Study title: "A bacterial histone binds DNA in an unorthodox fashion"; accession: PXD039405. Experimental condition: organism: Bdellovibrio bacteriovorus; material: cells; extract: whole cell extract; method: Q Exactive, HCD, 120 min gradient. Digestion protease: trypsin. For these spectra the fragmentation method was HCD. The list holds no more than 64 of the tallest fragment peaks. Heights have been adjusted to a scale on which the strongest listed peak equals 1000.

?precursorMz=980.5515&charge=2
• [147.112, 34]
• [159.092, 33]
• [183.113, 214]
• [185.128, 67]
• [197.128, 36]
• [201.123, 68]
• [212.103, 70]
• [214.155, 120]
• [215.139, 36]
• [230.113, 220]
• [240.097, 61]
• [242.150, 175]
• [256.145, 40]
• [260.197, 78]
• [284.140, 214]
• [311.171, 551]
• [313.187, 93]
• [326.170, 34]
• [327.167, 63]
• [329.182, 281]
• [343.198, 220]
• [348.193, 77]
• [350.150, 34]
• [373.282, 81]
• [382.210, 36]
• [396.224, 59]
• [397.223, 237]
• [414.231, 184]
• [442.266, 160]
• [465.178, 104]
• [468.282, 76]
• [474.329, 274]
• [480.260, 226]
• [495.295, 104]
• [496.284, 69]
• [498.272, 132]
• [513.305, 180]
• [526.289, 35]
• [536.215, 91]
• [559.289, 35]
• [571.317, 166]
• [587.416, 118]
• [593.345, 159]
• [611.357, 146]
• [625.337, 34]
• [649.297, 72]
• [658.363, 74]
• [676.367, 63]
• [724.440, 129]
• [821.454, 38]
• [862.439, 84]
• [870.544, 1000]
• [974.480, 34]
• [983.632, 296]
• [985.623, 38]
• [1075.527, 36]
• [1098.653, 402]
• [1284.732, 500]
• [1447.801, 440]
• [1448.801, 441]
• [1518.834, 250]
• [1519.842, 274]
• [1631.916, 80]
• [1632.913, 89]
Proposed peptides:
1) VTQLAYWDIPWLTLLK - confident, 99%
PTMs: none
Precursor mass error: +0.8 ppm
Explained intensity: 86%
Explained peaks: 147.112 y1 | 260.197 y2 | 373.282 y3 | 474.329 y4 | 587.416 y5 | 870.544 y7 | 983.632 y8 | 1098.653 y9 | 1284.732 y10 | 1447.801 y11 | 1518.834 y12 | 1631.916 y13 | 201.123 b2 | 329.182 b3 | 442.266 b4 | 513.305 b5 | 676.367 b6 | 862.439 b7 | 183.113 b2-H2O | 311.171 b3-H2O | 495.295 b5-H2O | 496.284 b5-NH3 | 658.363 b6-H2O | 185.128 int. LA | 197.128 int. LT-H2O | 212.103 int. TQ-H2O | 214.155 int. QL-CO | 215.139 int. LT | 230.113 int. TQ | 242.150 int. QL | 256.145 int. PW-CO | 284.140 int. PW | 313.187 int. QLA | 326.170 int. DIP | 343.198 int. TQL | 348.193 int. LAY | 350.150 int. YW | 397.223 int. IPW | 465.178 int. YWD | 498.272 int. PWLT | 536.215 int. AYWD | 611.357 int. PWLTL | 724.440 int. PWLTLL | 159.092 W immonium | 1448.801 y11 M+1 | 1519.842 y12 M+1 | 1632.913 y13 M+1